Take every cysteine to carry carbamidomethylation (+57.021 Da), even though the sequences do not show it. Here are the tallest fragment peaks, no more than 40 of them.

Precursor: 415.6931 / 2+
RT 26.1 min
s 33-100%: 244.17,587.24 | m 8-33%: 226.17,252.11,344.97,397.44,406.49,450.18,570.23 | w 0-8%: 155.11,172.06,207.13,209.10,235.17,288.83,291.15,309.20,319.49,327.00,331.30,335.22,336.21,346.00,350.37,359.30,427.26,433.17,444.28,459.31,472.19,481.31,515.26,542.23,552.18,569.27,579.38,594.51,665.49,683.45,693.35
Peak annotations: 244.17 y2 +PK, 359.30 y3 +D, 579.38 y5 +GY, 693.35 y6 +N, 252.11 b2 +HN, 309.20 b3 +G, 472.19 b4 +Y, 587.24 b5 +D, 226.17 y2-H2O, 235.17 b2-NH3, 291.15 b3-H2O, 569.27 b5-H2O, 570.23 b5-NH3, 406.49 p-H2O++
Peptide candidates: {"HNGYDPK": "99%"}
Formula: C36H51N11O12
Theoretical neutral mass: 829.3719 Da
Precursor error: -0.3 ppm
Matched intensity: 73%
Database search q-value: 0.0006
From protein: Creatine kinase S-type, mitochondrial (CKMT2, A0A6J0TID5)
Position in protein: 131-137
Species: Pogona vitticeps
Precursor neutral mass: 829.372 Da

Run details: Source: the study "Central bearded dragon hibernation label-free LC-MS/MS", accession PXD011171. Material from Pogona vitticeps was analysed. The enzyme used for digestion was trypsin. What were the spectra measured on? Orbitrap Fusion Lumos. Fragment tolerance: 0.5 m/z.